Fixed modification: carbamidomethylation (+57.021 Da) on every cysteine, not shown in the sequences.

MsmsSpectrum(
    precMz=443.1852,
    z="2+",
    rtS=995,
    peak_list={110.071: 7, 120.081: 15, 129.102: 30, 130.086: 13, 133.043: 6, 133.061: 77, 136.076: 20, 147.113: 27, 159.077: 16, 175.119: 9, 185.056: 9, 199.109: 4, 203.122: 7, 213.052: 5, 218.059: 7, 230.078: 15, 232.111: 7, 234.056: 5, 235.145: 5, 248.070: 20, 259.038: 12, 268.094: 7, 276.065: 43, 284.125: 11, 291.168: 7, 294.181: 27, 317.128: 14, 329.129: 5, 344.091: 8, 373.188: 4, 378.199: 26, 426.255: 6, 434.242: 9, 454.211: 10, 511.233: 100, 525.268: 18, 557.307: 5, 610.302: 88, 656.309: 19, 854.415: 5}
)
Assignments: y1 +K (147.113), y2 +F (294.181), y3 +C (454.211), y4 +G (511.233), y5 +V (610.302), b2 +DC (276.065), y1-H2O (129.102), y1-NH3 (130.086), a2 (248.070), int. GC (218.059), int. CVG (317.128), imm. F (120.081), imm. C(cam) (133.043)
Proposed peptides:
1. DCVGCFK (very high)
Modified residues: only the fixed ones | Molecular formula: C36H56N10O12S2 | Mass error: +4.3 ppm | Bond coverage: 5 of 6 | Precursor neutral mass: 884.356 Da | Peptide ends: one end was not made by the enzyme | Order not shown by the fragments: D1-C2

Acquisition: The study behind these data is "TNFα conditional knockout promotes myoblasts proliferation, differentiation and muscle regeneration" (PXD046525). Sample source (organism): Mus musculus. Experimental condition: material: primary myoblasts; genotype: floxed control (Tnf flox); time: 2 days differentiation; extract: cytoplasmic protein fraction. Proteins were proteolysed with trypsin. Instrument and fragmentation method: Orbitrap Exploris 480, HCD.